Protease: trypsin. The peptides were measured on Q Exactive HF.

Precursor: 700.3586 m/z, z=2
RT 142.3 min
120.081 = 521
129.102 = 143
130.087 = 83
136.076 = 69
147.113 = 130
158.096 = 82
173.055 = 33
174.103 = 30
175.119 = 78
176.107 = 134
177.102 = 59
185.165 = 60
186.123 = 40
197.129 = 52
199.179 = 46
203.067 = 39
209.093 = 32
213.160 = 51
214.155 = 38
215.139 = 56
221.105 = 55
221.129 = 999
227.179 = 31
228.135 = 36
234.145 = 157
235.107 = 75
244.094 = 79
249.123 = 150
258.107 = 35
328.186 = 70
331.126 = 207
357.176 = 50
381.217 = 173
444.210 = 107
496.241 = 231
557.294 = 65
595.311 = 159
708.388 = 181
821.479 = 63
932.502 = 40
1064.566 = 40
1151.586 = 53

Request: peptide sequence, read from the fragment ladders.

Precursor m/z 700.3586 at 2+ works out to 1398.703 Da neutral mass.

y series, read from the C-terminus, starting from water plus a proton (19.018):
y1 147.113: +128.095 = K
y2 234.145: +87.032 = S
y3 381.217: +147.072 = F
y4 496.241: +115.024 = D
y5 595.311: +99.070 = V
y6 708.388: +113.077 = L/I
y7 821.479: +113.091 = L/I
y9 1064.566: +243.087 = a gap that could be D + Q, or E + N, or G + W
y10 1151.586: +87.020 = S
From the final y ion to the full peptide (MH+): 248.12 = a gap that could be F + T

These steps get as far as [gap 248.12]S[gap 243.087]LLVDFSK, leaving the gaps open. L stands for leucine or isoleucine, which have the same mass.

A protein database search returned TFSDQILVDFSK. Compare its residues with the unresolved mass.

The gap of 248.12 is TF, calculated 248.116.
The gap of 243.087 is DQ, calculated 243.086.
Peptide mass: 1398.703 Da (calculated).

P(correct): 0.99
Marked peaks:
m/z 147.113: y1
m/z 234.145: y2
m/z 381.217: y3
m/z 496.241: y4
m/z 595.311: y5
m/z 708.388: y6
m/z 821.479: y7
m/z 1064.566: y9
m/z 1151.586: y10
m/z 249.123: b2
m/z 129.102: y1-18
m/z 130.087: y1-17
m/z 932.502: y8-17
m/z 221.129: a2
m/z 185.165: internal LV-28
m/z 203.067: internal SD
m/z 213.160: internal LV
m/z 235.107: internal FS
m/z 244.094: internal DQ
m/z 328.186: internal LVD
m/z 331.126: internal SDQ
m/z 357.176: internal DQI
m/z 444.210: internal SDQI
m/z 120.081: imm(F)